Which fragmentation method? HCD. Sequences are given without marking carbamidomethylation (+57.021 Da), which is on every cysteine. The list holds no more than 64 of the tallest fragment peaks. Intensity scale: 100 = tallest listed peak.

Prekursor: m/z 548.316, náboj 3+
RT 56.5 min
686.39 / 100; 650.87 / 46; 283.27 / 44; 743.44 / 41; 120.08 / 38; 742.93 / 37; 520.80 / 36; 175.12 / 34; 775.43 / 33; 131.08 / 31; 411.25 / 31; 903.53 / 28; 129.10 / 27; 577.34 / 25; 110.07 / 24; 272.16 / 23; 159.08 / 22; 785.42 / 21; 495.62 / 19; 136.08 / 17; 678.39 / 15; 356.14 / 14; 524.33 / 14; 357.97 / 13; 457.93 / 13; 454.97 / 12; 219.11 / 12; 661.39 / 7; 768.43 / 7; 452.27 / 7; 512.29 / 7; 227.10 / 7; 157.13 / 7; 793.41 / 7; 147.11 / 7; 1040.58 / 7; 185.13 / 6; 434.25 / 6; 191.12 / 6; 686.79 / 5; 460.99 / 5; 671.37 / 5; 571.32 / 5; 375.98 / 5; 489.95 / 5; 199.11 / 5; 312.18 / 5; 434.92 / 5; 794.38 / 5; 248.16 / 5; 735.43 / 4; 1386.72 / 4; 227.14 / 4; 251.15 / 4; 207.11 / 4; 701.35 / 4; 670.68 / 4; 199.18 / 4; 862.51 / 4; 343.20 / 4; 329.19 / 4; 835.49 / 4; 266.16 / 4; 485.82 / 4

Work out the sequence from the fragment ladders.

A neutral mass of 1641.926 Da follows from the precursor at m/z 548.316 with charge 3+.

y series | from C-terminus | start H2O + H+ (19.018):
y1 175.12: +156.10 = R
y2 312.18: +137.06 = H
y3 411.25: +99.07 = V
y4 524.33: +113.08 = L/I
y5 661.39: +137.06 = H
y6 775.43: +114.04 = N
y7 903.53: +128.10 = K
y8 1040.58: +137.05 = H
Whole peptide (MH+) minus the last y ion: 602.35 = an unassigned stretch

The b series goes from the N-terminus, and its starting value is a proton (1.007):
b2 159.08: +158.07 = a gap that could be A + S, or G + T
b3 272.16: +113.08 = L/I
b4 343.20: +71.04 = A

From b 343.20, y 1040.58 and the neutral mass: 260.16 = a gap that could be F + L/I

Partial sequence: <gap 158.07>LA<gap 260.16>HKNHLVHR. I and L are not distinguished.

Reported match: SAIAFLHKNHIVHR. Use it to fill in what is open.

158.07 Da is SA, whose residues add up to 158.069.
260.16 Da is FL, whose residues add up to 260.152.
Its calculated mass is 1641.922 Da, and the precursor gives 1641.926.

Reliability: very high, 99%
Peaks accounted for: 110.07 immonium H, 120.08 immonium F, 131.08 a2, 157.13 int AI-CO, 159.08 b2, 175.12 y1, 185.13 int AI, 191.12 int AF-CO, 219.11 int AF, 251.15 int LH, 266.16 int HK, 272.16 b3, 312.18 y2, 343.20 b4, 411.25 y3, 452.27 y7(2+), 457.93 y11(3+), 495.62 y12(3+), 512.29 y8-NH3(2+), 520.80 y8(2+), 524.33 y4, 577.34 y9(2+), 650.87 y10(2+), 661.39 y5, 686.39 y11(2+), 742.93 y12(2+), 743.44 y12(2+)+i, 775.43 y6, 903.53 y7, 1040.58 y8